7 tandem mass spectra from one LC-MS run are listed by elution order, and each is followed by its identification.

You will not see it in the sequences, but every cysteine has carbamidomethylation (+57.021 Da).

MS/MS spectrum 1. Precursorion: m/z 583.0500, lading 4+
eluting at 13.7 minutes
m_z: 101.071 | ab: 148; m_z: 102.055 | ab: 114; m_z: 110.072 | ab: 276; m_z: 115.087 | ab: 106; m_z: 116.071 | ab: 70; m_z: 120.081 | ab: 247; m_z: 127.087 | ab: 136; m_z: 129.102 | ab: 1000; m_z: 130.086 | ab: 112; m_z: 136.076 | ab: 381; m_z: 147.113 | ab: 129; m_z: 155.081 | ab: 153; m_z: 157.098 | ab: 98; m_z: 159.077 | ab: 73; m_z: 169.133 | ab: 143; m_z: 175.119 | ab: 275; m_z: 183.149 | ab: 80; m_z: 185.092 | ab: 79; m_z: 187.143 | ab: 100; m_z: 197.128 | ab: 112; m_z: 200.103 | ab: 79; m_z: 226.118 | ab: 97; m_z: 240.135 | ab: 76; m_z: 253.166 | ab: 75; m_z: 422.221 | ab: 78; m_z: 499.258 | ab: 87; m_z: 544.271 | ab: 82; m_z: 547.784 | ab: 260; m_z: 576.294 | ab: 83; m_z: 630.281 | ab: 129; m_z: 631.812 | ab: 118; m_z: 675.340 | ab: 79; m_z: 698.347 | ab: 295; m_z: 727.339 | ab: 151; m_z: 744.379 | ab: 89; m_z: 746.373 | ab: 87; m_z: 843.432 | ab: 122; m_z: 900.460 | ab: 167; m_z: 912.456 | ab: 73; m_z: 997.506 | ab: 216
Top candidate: TGAKGEPGPVGVQGPPGPAGEEGKR, highly likely
PTMs: none
Chemical formula: C99H161N31O34
Protein match: Collagen alpha-1(I) chain (COL1A1, P02452)
Protein positions: 445-469
Identified fragments:
m_z: 101.071 | ab: 148 | assignment: imm Q; m_z: 102.055 | ab: 114 | assignment: imm E; m_z: 110.072 | ab: 276 | assignment: none; m_z: 115.087 | ab: 106 | assignment: none; m_z: 116.071 | ab: 70 | assignment: none; m_z: 120.081 | ab: 247 | assignment: none; m_z: 127.087 | ab: 136 | assignment: none; m_z: 129.102 | ab: 1000 | assignment: none; m_z: 130.086 | ab: 112 | assignment: none; m_z: 136.076 | ab: 381 | assignment: none; m_z: 147.113 | ab: 129 | assignment: none; m_z: 155.081 | ab: 153 | assignment: none; m_z: 157.098 | ab: 98 | assignment: none; m_z: 159.077 | ab: 73 | assignment: b2; m_z: 169.133 | ab: 143 | assignment: none; m_z: 175.119 | ab: 275 | assignment: y1; m_z: 183.149 | ab: 80 | assignment: none; m_z: 185.092 | ab: 79 | assignment: none; m_z: 187.143 | ab: 100 | assignment: none; m_z: 197.128 | ab: 112 | assignment: none; m_z: 200.103 | ab: 79 | assignment: none; m_z: 226.118 | ab: 97 | assignment: internal GPA; m_z: 240.135 | ab: 76 | assignment: none; m_z: 253.166 | ab: 75 | assignment: none; m_z: 422.221 | ab: 78 | assignment: y8++; m_z: 499.258 | ab: 87 | assignment: y10++; m_z: 544.271 | ab: 82 | assignment: b6; m_z: 547.784 | ab: 260 | assignment: y11++; m_z: 576.294 | ab: 83 | assignment: y12++; m_z: 630.281 | ab: 129 | assignment: none; m_z: 631.812 | ab: 118 | assignment: y13-NH3++; m_z: 675.340 | ab: 79 | assignment: y6; m_z: 698.347 | ab: 295 | assignment: b8; m_z: 727.339 | ab: 151 | assignment: none; m_z: 744.379 | ab: 89 | assignment: none; m_z: 746.373 | ab: 87 | assignment: y7; m_z: 843.432 | ab: 122 | assignment: y8; m_z: 900.460 | ab: 167 | assignment: y9; m_z: 912.456 | ab: 73 | assignment: b21-NH3++; m_z: 997.506 | ab: 216 | assignment: y10

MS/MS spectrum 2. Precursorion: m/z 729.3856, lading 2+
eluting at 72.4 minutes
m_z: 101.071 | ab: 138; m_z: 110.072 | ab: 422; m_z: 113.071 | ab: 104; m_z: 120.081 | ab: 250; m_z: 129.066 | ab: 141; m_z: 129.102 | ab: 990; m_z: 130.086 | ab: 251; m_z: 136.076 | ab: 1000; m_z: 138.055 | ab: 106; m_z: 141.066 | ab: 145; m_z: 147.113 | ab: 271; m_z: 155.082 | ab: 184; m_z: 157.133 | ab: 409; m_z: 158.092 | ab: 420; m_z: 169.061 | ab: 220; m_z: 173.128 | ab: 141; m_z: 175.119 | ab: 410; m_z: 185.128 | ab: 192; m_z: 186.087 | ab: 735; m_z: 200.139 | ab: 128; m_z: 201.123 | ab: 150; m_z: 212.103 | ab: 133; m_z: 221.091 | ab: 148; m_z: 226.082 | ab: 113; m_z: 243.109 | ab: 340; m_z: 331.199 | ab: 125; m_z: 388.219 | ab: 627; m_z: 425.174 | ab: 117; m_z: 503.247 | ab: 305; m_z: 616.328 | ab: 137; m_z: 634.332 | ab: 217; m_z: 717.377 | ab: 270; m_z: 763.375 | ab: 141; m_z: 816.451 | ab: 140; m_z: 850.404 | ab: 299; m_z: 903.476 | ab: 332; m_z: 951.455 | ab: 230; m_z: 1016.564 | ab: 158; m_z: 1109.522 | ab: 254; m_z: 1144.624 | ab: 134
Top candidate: NAGAGALSVTIDGPSK, almost certain
PTMs: none
Chemical formula: C61H104N18O23
Protein match: Filamin-A (FLNA, P21333)
Protein positions: 2456-2471
Identified fragments:
m_z: 101.071 | ab: 138 | assignment: internal AG-CO; m_z: 110.072 | ab: 422 | assignment: none; m_z: 113.071 | ab: 104 | assignment: none; m_z: 120.081 | ab: 250 | assignment: none; m_z: 129.066 | ab: 141 | assignment: internal AG; m_z: 129.102 | ab: 990 | assignment: y1-H2O; m_z: 130.086 | ab: 251 | assignment: y1-NH3; m_z: 136.076 | ab: 1000 | assignment: none; m_z: 138.055 | ab: 106 | assignment: none; m_z: 141.066 | ab: 145 | assignment: none; m_z: 147.113 | ab: 271 | assignment: y1; m_z: 155.082 | ab: 184 | assignment: internal GP; m_z: 157.133 | ab: 409 | assignment: internal AL-CO; m_z: 158.092 | ab: 420 | assignment: a2; m_z: 169.061 | ab: 220 | assignment: b2-NH3; m_z: 173.128 | ab: 141 | assignment: internal LS-CO; m_z: 175.119 | ab: 410 | assignment: none; m_z: 185.128 | ab: 192 | assignment: internal AL; m_z: 186.087 | ab: 735 | assignment: b2; m_z: 200.139 | ab: 128 | assignment: none; m_z: 201.123 | ab: 150 | assignment: internal LS; m_z: 212.103 | ab: 133 | assignment: none; m_z: 221.091 | ab: 148 | assignment: none; m_z: 226.082 | ab: 113 | assignment: b3-NH3; m_z: 243.109 | ab: 340 | assignment: b3; m_z: 331.199 | ab: 125 | assignment: y3; m_z: 388.219 | ab: 627 | assignment: y4; m_z: 425.174 | ab: 117 | assignment: b6-NH3; m_z: 503.247 | ab: 305 | assignment: y5; m_z: 616.328 | ab: 137 | assignment: y6; m_z: 634.332 | ab: 217 | assignment: none; m_z: 717.377 | ab: 270 | assignment: y7; m_z: 763.375 | ab: 141 | assignment: none; m_z: 816.451 | ab: 140 | assignment: y8; m_z: 850.404 | ab: 299 | assignment: none; m_z: 903.476 | ab: 332 | assignment: y9; m_z: 951.455 | ab: 230 | assignment: none; m_z: 1016.564 | ab: 158 | assignment: y10; m_z: 1109.522 | ab: 254 | assignment: none; m_z: 1144.624 | ab: 134 | assignment: y12

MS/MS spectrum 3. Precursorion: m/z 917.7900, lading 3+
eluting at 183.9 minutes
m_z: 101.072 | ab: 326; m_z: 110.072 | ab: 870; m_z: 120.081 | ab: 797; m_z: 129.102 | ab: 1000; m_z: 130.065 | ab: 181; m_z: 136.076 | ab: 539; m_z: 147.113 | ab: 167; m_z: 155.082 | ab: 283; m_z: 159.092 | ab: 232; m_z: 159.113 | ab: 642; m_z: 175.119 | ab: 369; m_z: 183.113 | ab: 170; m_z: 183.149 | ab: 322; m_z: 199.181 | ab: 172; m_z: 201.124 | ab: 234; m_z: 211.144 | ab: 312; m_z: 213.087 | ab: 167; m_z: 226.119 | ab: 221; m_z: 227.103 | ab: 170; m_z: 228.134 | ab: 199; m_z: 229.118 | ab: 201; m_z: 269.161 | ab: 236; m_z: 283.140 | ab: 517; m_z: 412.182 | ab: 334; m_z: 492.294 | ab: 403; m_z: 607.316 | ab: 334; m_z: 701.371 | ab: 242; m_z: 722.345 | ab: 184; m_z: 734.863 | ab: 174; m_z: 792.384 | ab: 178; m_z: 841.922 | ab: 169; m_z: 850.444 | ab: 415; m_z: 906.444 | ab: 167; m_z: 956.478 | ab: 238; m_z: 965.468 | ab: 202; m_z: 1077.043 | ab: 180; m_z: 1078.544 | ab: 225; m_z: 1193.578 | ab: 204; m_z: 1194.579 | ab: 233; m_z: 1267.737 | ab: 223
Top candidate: SVPGQELEVEVFDKDLDKDDFLGR isolated at M+1, highly likely
PTMs: none
Chemical formula: C121H188N30O43
Protein match: Extended synaptotagmin-1 (ESYT1, Q9BSJ8)
Protein positions: 710-733
Identified fragments:
m_z: 101.072 | ab: 326 | assignment: imm Q; m_z: 110.072 | ab: 870 | assignment: none; m_z: 120.081 | ab: 797 | assignment: imm F; m_z: 129.102 | ab: 1000 | assignment: none; m_z: 130.065 | ab: 181 | assignment: none; m_z: 136.076 | ab: 539 | assignment: none; m_z: 147.113 | ab: 167 | assignment: none; m_z: 155.082 | ab: 283 | assignment: none; m_z: 159.092 | ab: 232 | assignment: none; m_z: 159.113 | ab: 642 | assignment: a2; m_z: 175.119 | ab: 369 | assignment: y1; m_z: 183.113 | ab: 170 | assignment: none; m_z: 183.149 | ab: 322 | assignment: none; m_z: 199.181 | ab: 172 | assignment: none; m_z: 201.124 | ab: 234 | assignment: none; m_z: 211.144 | ab: 312 | assignment: none; m_z: 213.087 | ab: 167 | assignment: none; m_z: 226.119 | ab: 221 | assignment: none; m_z: 227.103 | ab: 170 | assignment: none; m_z: 228.134 | ab: 199 | assignment: none; m_z: 229.118 | ab: 201 | assignment: none; m_z: 269.161 | ab: 236 | assignment: none; m_z: 283.140 | ab: 517 | assignment: internal PGQ; m_z: 412.182 | ab: 334 | assignment: internal PGQE; m_z: 492.294 | ab: 403 | assignment: y4; m_z: 607.316 | ab: 334 | assignment: y5; m_z: 701.371 | ab: 242 | assignment: none; m_z: 722.345 | ab: 184 | assignment: y6; m_z: 734.863 | ab: 174 | assignment: none; m_z: 792.384 | ab: 178 | assignment: y13++; m_z: 841.922 | ab: 169 | assignment: y14++; m_z: 850.444 | ab: 415 | assignment: y7; m_z: 906.444 | ab: 167 | assignment: y15++; m_z: 956.478 | ab: 238 | assignment: none; m_z: 965.468 | ab: 202 | assignment: y8; m_z: 1077.043 | ab: 180 | assignment: y18++; m_z: 1078.544 | ab: 225 | assignment: y9; m_z: 1193.578 | ab: 204 | assignment: y10; m_z: 1194.579 | ab: 233 | assignment: b21-H2O++; m_z: 1267.737 | ab: 223 | assignment: none

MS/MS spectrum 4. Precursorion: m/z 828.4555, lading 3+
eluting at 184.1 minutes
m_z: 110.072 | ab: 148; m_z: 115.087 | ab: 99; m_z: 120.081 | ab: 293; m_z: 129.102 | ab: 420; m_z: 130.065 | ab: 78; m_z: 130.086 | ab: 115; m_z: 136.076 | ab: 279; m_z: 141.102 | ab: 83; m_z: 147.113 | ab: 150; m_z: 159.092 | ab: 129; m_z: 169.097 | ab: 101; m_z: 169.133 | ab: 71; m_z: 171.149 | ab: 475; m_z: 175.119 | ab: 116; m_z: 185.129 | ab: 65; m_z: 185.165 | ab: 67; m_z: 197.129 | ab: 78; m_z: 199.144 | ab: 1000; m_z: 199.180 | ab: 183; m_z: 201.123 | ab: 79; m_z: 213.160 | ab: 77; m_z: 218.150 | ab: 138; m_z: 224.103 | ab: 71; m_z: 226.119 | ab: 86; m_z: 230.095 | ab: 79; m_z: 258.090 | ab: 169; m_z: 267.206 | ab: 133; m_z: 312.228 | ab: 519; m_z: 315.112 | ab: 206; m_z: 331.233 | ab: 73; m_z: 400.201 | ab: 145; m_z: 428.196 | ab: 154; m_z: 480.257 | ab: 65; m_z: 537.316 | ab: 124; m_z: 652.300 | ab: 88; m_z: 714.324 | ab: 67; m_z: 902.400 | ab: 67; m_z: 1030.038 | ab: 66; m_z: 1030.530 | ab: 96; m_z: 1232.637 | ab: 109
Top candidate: VVIIPCGITNALSEEDKEALIAK, highly likely
PTMs: only the fixed ones
Chemical formula: C109H187N27O36S
Protein match: Bifunctional glutamate/proline--tRNA ligase (EPRS1, P07814)
Protein positions: 1304-1326
Identified fragments:
m_z: 110.072 | ab: 148 | assignment: none; m_z: 115.087 | ab: 99 | assignment: none; m_z: 120.081 | ab: 293 | assignment: none; m_z: 129.102 | ab: 420 | assignment: y1-H2O; m_z: 130.065 | ab: 78 | assignment: none; m_z: 130.086 | ab: 115 | assignment: y1-NH3; m_z: 136.076 | ab: 279 | assignment: none; m_z: 141.102 | ab: 83 | assignment: none; m_z: 147.113 | ab: 150 | assignment: y1; m_z: 159.092 | ab: 129 | assignment: none; m_z: 169.097 | ab: 101 | assignment: none; m_z: 169.133 | ab: 71 | assignment: none; m_z: 171.149 | ab: 475 | assignment: a2; m_z: 175.119 | ab: 116 | assignment: none; m_z: 185.129 | ab: 65 | assignment: internal AL; m_z: 185.165 | ab: 67 | assignment: internal VI-CO; m_z: 197.129 | ab: 78 | assignment: none; m_z: 199.144 | ab: 1000 | assignment: b2; m_z: 199.180 | ab: 183 | assignment: none; m_z: 201.123 | ab: 79 | assignment: y2-NH3; m_z: 213.160 | ab: 77 | assignment: internal VI; m_z: 218.150 | ab: 138 | assignment: y2; m_z: 224.103 | ab: 71 | assignment: none; m_z: 226.119 | ab: 86 | assignment: none; m_z: 230.095 | ab: 79 | assignment: internal PC-CO; m_z: 258.090 | ab: 169 | assignment: internal PC; m_z: 267.206 | ab: 133 | assignment: none; m_z: 312.228 | ab: 519 | assignment: b3; m_z: 315.112 | ab: 206 | assignment: internal PCG; m_z: 331.233 | ab: 73 | assignment: y3; m_z: 400.201 | ab: 145 | assignment: none; m_z: 428.196 | ab: 154 | assignment: internal IPCG; m_z: 480.257 | ab: 65 | assignment: none; m_z: 537.316 | ab: 124 | assignment: none; m_z: 652.300 | ab: 88 | assignment: none; m_z: 714.324 | ab: 67 | assignment: none; m_z: 902.400 | ab: 67 | assignment: none; m_z: 1030.038 | ab: 66 | assignment: none; m_z: 1030.530 | ab: 96 | assignment: none; m_z: 1232.637 | ab: 109 | assignment: y11

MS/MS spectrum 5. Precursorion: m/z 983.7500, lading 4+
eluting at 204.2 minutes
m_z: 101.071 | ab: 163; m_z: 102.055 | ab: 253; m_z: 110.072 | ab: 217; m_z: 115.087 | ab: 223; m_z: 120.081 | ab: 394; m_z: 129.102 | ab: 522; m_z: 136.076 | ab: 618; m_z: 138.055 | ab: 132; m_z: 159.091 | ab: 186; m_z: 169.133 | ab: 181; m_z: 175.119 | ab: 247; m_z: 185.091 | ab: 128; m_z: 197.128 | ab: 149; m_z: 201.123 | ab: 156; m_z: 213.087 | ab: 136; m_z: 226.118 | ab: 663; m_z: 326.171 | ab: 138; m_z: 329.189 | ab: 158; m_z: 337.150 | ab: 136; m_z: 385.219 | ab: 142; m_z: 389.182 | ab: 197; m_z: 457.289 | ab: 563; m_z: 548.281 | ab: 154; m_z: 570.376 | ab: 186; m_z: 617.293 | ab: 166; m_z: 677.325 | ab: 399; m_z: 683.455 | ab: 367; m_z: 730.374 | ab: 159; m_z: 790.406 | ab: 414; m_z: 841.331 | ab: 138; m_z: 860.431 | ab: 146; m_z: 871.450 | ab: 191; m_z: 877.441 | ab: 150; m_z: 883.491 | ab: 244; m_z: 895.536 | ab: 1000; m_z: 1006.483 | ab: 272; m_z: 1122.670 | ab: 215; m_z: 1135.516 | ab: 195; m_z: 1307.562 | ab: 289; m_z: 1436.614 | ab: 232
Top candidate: RVEYELSEEGDEPQYLDLPSTATSVNIPDLLPGRK isolated at M+1, highly likely
PTMs: none
Chemical formula: C172H272N44O61
Protein match: Fibronectin (FN1, P02751)
Protein positions: 751-785
Identified fragments:
m_z: 101.071 | ab: 163 | assignment: imm Q; m_z: 102.055 | ab: 253 | assignment: imm E; m_z: 110.072 | ab: 217 | assignment: none; m_z: 115.087 | ab: 223 | assignment: none; m_z: 120.081 | ab: 394 | assignment: b2-NH3++; m_z: 129.102 | ab: 522 | assignment: y1-H2O; m_z: 136.076 | ab: 618 | assignment: imm Y; m_z: 138.055 | ab: 132 | assignment: none; m_z: 159.091 | ab: 186 | assignment: none; m_z: 169.133 | ab: 181 | assignment: none; m_z: 175.119 | ab: 247 | assignment: none; m_z: 185.091 | ab: 128 | assignment: internal PS; m_z: 197.128 | ab: 149 | assignment: none; m_z: 201.123 | ab: 156 | assignment: internal LS; m_z: 213.087 | ab: 136 | assignment: internal PD; m_z: 226.118 | ab: 663 | assignment: internal PQ; m_z: 326.171 | ab: 138 | assignment: internal DLP; m_z: 329.189 | ab: 158 | assignment: none; m_z: 337.150 | ab: 136 | assignment: none; m_z: 385.219 | ab: 142 | assignment: b3; m_z: 389.182 | ab: 197 | assignment: internal PQY; m_z: 457.289 | ab: 563 | assignment: y4; m_z: 548.281 | ab: 154 | assignment: b4; m_z: 570.376 | ab: 186 | assignment: y5; m_z: 617.293 | ab: 166 | assignment: internal PQYLD; m_z: 677.325 | ab: 399 | assignment: b5; m_z: 683.455 | ab: 367 | assignment: y6; m_z: 730.374 | ab: 159 | assignment: internal PQYLDL; m_z: 790.406 | ab: 414 | assignment: b6; m_z: 841.331 | ab: 138 | assignment: none; m_z: 860.431 | ab: 146 | assignment: none; m_z: 871.450 | ab: 191 | assignment: none; m_z: 877.441 | ab: 150 | assignment: b7; m_z: 883.491 | ab: 244 | assignment: y17++; m_z: 895.536 | ab: 1000 | assignment: y8; m_z: 1006.483 | ab: 272 | assignment: b8; m_z: 1122.670 | ab: 215 | assignment: y10; m_z: 1135.516 | ab: 195 | assignment: b9; m_z: 1307.562 | ab: 289 | assignment: b11; m_z: 1436.614 | ab: 232 | assignment: b12

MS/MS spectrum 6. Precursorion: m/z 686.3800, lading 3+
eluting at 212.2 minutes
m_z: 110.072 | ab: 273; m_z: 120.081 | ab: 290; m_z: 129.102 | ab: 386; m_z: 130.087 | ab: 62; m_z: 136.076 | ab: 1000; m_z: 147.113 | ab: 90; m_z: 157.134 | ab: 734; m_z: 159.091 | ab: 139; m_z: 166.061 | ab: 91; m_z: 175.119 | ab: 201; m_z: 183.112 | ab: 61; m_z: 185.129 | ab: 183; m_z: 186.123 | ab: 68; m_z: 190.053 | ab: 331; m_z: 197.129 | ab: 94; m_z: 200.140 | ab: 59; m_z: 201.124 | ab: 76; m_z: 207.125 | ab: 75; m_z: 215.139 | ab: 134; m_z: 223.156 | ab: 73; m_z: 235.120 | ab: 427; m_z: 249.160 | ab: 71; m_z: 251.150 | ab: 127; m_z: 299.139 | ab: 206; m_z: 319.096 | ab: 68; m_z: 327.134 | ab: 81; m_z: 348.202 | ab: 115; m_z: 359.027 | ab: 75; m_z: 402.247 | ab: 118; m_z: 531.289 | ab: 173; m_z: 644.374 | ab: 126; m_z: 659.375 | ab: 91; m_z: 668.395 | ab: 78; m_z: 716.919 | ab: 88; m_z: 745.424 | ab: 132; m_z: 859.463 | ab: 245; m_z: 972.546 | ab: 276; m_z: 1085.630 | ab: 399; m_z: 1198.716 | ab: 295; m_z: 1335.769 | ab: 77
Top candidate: ALYYNPHLLLNTLENLR, almost certain
PTMs: none
Chemical formula: C95H149N25O26
Protein match: Importin-7 (IPO7, O95373)
Protein positions: 789-805
Identified fragments:
m_z: 110.072 | ab: 273 | assignment: imm H; m_z: 120.081 | ab: 290 | assignment: none; m_z: 129.102 | ab: 386 | assignment: none; m_z: 130.087 | ab: 62 | assignment: none; m_z: 136.076 | ab: 1000 | assignment: imm Y; m_z: 147.113 | ab: 90 | assignment: none; m_z: 157.134 | ab: 734 | assignment: a2; m_z: 159.091 | ab: 139 | assignment: none; m_z: 166.061 | ab: 91 | assignment: none; m_z: 175.119 | ab: 201 | assignment: y1; m_z: 183.112 | ab: 61 | assignment: none; m_z: 185.129 | ab: 183 | assignment: b2; m_z: 186.123 | ab: 68 | assignment: none; m_z: 190.053 | ab: 331 | assignment: none; m_z: 197.129 | ab: 94 | assignment: internal TL-H2O; m_z: 200.140 | ab: 59 | assignment: none; m_z: 201.124 | ab: 76 | assignment: none; m_z: 207.125 | ab: 75 | assignment: internal PH-CO; m_z: 215.139 | ab: 134 | assignment: internal TL; m_z: 223.156 | ab: 73 | assignment: internal HL-CO; m_z: 235.120 | ab: 427 | assignment: internal PH; m_z: 249.160 | ab: 71 | assignment: none; m_z: 251.150 | ab: 127 | assignment: internal HL; m_z: 299.139 | ab: 206 | assignment: internal YY-CO; m_z: 319.096 | ab: 68 | assignment: none; m_z: 327.134 | ab: 81 | assignment: internal YY; m_z: 348.202 | ab: 115 | assignment: internal PHL; m_z: 359.027 | ab: 75 | assignment: none; m_z: 402.247 | ab: 118 | assignment: y3; m_z: 531.289 | ab: 173 | assignment: y4; m_z: 644.374 | ab: 126 | assignment: y5; m_z: 659.375 | ab: 91 | assignment: none; m_z: 668.395 | ab: 78 | assignment: y11++; m_z: 716.919 | ab: 88 | assignment: y12++; m_z: 745.424 | ab: 132 | assignment: y6; m_z: 859.463 | ab: 245 | assignment: y7; m_z: 972.546 | ab: 276 | assignment: y8; m_z: 1085.630 | ab: 399 | assignment: y9; m_z: 1198.716 | ab: 295 | assignment: y10; m_z: 1335.769 | ab: 77 | assignment: y11

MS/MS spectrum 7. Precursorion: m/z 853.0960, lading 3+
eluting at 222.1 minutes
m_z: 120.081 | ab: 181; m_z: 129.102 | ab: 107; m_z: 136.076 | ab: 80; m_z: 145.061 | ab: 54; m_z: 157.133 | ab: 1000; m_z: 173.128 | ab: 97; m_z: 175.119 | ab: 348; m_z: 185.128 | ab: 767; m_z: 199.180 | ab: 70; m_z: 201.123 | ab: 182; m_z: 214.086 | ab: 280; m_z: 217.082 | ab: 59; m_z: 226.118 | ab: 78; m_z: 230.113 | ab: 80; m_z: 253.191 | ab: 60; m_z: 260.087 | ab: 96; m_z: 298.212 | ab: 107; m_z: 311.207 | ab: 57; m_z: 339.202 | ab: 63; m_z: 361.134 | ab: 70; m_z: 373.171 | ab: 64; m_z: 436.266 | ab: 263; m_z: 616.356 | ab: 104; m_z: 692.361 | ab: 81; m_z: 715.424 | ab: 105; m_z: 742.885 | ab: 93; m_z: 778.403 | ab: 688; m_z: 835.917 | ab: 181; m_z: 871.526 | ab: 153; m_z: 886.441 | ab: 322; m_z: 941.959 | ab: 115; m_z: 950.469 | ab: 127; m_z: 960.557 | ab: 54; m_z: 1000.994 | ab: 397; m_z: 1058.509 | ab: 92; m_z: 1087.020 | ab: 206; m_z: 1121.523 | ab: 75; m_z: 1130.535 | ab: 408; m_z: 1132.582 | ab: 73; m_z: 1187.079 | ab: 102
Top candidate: ALLSGDTQTDATSFYDRVWAAIR, almost certain
PTMs: none
Chemical formula: C113H173N31O37
Protein match: Glucosidase 2 subunit beta (PRKCSH, P14314)
Protein positions: 255-277
Identified fragments:
m_z: 120.081 | ab: 181 | assignment: imm F; m_z: 129.102 | ab: 107 | assignment: none; m_z: 136.076 | ab: 80 | assignment: imm Y; m_z: 145.061 | ab: 54 | assignment: internal SG; m_z: 157.133 | ab: 1000 | assignment: a2; m_z: 173.128 | ab: 97 | assignment: internal LS-CO; m_z: 175.119 | ab: 348 | assignment: y1; m_z: 185.128 | ab: 767 | assignment: b2; m_z: 199.180 | ab: 70 | assignment: none; m_z: 201.123 | ab: 182 | assignment: internal LS; m_z: 214.086 | ab: 280 | assignment: none; m_z: 217.082 | ab: 59 | assignment: internal DT; m_z: 226.118 | ab: 78 | assignment: none; m_z: 230.113 | ab: 80 | assignment: internal TQ; m_z: 253.191 | ab: 60 | assignment: none; m_z: 260.087 | ab: 96 | assignment: internal SGD; m_z: 298.212 | ab: 107 | assignment: b3; m_z: 311.207 | ab: 57 | assignment: none; m_z: 339.202 | ab: 63 | assignment: none; m_z: 361.134 | ab: 70 | assignment: internal SGDT; m_z: 373.171 | ab: 64 | assignment: internal LSGD; m_z: 436.266 | ab: 263 | assignment: y7++; m_z: 616.356 | ab: 104 | assignment: y5; m_z: 692.361 | ab: 81 | assignment: y11++; m_z: 715.424 | ab: 105 | assignment: y6; m_z: 742.885 | ab: 93 | assignment: y12++; m_z: 778.403 | ab: 688 | assignment: y13++; m_z: 835.917 | ab: 181 | assignment: y14++; m_z: 871.526 | ab: 153 | assignment: y7; m_z: 886.441 | ab: 322 | assignment: y15++; m_z: 941.959 | ab: 115 | assignment: y16-NH3++; m_z: 950.469 | ab: 127 | assignment: y16++; m_z: 960.557 | ab: 54 | assignment: none; m_z: 1000.994 | ab: 397 | assignment: y17++; m_z: 1058.509 | ab: 92 | assignment: y18++; m_z: 1087.020 | ab: 206 | assignment: y19++; m_z: 1121.523 | ab: 75 | assignment: y20-H2O++; m_z: 1130.535 | ab: 408 | assignment: y20++; m_z: 1132.582 | ab: 73 | assignment: y9-NH3; m_z: 1187.079 | ab: 102 | assignment: y21++

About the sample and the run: The sample comes from Homo sapiens. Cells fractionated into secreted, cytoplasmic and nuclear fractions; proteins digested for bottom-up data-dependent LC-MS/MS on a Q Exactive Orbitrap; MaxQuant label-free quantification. Note that fragmentation was by HCD.